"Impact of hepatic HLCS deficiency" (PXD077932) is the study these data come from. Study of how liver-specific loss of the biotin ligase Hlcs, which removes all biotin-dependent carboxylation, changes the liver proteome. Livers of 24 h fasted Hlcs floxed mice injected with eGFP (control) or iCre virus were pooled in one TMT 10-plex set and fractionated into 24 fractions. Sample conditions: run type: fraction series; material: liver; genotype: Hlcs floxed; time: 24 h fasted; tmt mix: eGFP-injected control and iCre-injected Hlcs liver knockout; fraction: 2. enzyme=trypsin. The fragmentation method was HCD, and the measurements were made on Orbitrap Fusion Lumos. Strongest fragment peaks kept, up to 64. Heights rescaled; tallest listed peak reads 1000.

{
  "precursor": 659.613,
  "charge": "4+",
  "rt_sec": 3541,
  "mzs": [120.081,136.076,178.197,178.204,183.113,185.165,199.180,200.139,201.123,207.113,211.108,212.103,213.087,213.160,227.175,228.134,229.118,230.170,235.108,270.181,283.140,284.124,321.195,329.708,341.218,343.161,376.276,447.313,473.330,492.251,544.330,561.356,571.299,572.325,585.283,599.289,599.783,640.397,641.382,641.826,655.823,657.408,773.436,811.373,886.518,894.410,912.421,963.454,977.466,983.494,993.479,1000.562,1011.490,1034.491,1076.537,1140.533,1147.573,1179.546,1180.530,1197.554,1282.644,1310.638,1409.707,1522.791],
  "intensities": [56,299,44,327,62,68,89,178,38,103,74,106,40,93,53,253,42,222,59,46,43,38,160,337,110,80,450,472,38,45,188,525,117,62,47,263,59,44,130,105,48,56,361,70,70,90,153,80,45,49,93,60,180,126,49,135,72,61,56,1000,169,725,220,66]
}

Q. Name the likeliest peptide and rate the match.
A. YALNHPDTVEGLVLINIDPNAK[TMT6plex] (firm)

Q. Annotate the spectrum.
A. 376.276 = y1 | 447.313 = y2 | 561.356 = y3 | 329.708 = y4(2+) | 773.436 = y5 | 886.518 = y6 | 1000.562 = y7 | 235.108 = b2 | 599.289 = b5 | 811.373 = b7 | 912.421 = b8 | 1011.490 = b9 | 1140.533 = b10 | 1197.554 = b11 | 1310.638 = b12 | 655.823 = b12(2+) | 1409.707 = b13 | 1522.791 = b14 | 544.330 = y3-NH3 | 640.397 = y4-H2O | 641.382 = y4-NH3 | 321.195 = y4-NH3(2+) | 894.410 = b8-H2O | 993.479 = b9-H2O | 1179.546 = b11-H2O | 1180.530 = b11-NH3 | 207.113 = a2 | 571.299 = a5 | 983.494 = a9 | 1282.644 = a12 | 183.113 = TV-H2O internal | 185.165 = LV-CO internal | 199.180 = LI-CO internal | 200.139 = LN-CO internal | 201.123 = TV internal | 211.108 = VE-H2O internal | 212.103 = PN internal | 213.087 = PD internal | 213.160 = LV internal | 227.175 = LI internal | 228.134 = LN internal | 229.118 = VE internal | 270.181 = GLV internal | 283.140 = PNA internal | 341.218 = LIN internal | 343.161 = NID internal | 136.076 = imm. Y | 230.170 = whole tag

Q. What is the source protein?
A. Protein NDRG2 (Ndrg2, Q9QYG0), residues 155 to 176 (not unique: other genes encoding it, 1).

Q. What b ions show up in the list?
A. b2, b5, b7, b8, b9, b10, b11, b12, b13 and b14.

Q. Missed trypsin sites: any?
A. It has none.

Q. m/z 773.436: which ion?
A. mz=773.436; ion=y5; description=the last 5 residues (DPNAK), charge 1+